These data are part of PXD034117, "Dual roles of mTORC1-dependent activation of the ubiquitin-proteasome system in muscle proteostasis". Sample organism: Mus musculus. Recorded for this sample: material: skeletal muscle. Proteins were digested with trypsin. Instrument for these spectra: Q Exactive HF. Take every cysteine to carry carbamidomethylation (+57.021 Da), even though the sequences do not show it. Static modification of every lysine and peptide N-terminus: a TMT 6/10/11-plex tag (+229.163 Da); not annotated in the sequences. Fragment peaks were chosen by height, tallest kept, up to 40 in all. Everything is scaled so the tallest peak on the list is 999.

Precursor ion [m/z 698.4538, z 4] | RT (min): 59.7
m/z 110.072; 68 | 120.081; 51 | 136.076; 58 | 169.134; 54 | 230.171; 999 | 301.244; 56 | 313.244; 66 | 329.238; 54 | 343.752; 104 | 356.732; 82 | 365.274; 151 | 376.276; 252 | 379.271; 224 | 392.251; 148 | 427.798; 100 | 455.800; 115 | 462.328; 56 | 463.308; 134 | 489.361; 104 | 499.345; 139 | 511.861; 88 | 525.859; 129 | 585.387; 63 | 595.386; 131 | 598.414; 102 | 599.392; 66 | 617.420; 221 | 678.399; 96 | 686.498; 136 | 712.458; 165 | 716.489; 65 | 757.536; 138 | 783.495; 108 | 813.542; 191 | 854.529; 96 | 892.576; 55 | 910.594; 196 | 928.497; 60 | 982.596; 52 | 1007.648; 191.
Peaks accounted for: y1 +K 376.276, y2 +L 489.361, y4 +GA 617.420, y5 +V 716.489, y6 +P 813.542, y7 +P 910.594, y7^2 455.800, y8 +P 1007.648, b1 +V 329.238, b2 +K 686.498, b2^2 343.752, b3 +A 757.536, b3^2 379.271, b4^2 +P 427.798, b6^2 +PV 525.859, b7^2 +F 599.392, b10^2 +TQK 892.576, b10^3 595.386, a1 301.244, F immonium 120.081, cleaved tag 230.171
Call: VKAPPVFTQKPPPVGALK [high, 99%]
PTMs: only the fixed ones | Formula: C122[13C]16H228N26[15N]4O29 | Order not fixed by the main ion series: P5-V6, T8-K10, G15-A16
Another precursor seems to contribute: AVVVNAAQLASYSQSK/3 at m/z 698.74, with y2 463.308, b3 499.345, b4 598.414, y4 678.399, b5 712.458, b6 783.495, b7 854.529, y6 928.497, b8 982.596